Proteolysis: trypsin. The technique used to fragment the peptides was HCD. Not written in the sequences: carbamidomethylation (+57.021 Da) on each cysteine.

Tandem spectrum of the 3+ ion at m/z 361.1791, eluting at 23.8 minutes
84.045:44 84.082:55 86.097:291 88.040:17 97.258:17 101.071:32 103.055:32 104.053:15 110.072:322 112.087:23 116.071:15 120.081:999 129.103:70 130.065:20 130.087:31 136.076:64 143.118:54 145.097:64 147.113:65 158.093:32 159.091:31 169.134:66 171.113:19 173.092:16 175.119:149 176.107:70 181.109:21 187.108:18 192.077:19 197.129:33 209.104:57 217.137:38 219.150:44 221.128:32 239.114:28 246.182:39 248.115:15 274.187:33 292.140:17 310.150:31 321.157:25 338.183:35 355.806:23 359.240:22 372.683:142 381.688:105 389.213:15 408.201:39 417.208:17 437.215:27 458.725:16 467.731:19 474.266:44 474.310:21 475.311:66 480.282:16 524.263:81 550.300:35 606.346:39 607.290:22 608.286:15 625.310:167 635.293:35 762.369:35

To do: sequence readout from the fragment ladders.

The precursor m/z of 361.1791 at charge 3+ translates to a neutral mass of 1080.515 Da.

y series, read from the C-terminus, beginning at water plus a proton (19.018):
y1 175.119: +156.101 = R
y2 338.183: +163.064 = Y
y3 524.263: +186.080 = W
y4 625.310: +101.047 = T
y5 762.369: +137.059 = H
Gap between the last y ion and the whole peptide (MH+): 319.15 = perhaps R + Y (order unknown)

Partial sequence: [319.15]HTWYR.

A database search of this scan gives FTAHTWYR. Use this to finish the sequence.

FTA accounts for the 319.15 gap (calc. 319.153).
Total: 1080.514 Da calculated, 1080.515 Da from the precursor.

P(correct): 0.99
Interpreted peaks: Imm-H at 110.07; Imm-R-NH3 at 112.09; Imm-F at 120.08; Imm-Y at 136.08; internal TA-CO at 145.10; y1-NH3 at 158.09; Imm-W at 159.09; internal TA at 173.09; y1 at 175.12; internal AH-CO at 181.11; internal AH at 209.10; a2 at 221.13; internal HT at 239.11; internal TAH-H2O at 292.14; internal TAH at 310.15; y2-NH3 at 321.16; y2 at 338.18; y5 2+ at 381.69; y6-H2O 2+ at 408.20; y6 2+ at 417.21; y7-H2O 2+ at 458.73; y7 2+ at 467.73; y3 at 524.26; y4-NH3 at 608.29; y4 at 625.31; y5 at 762.37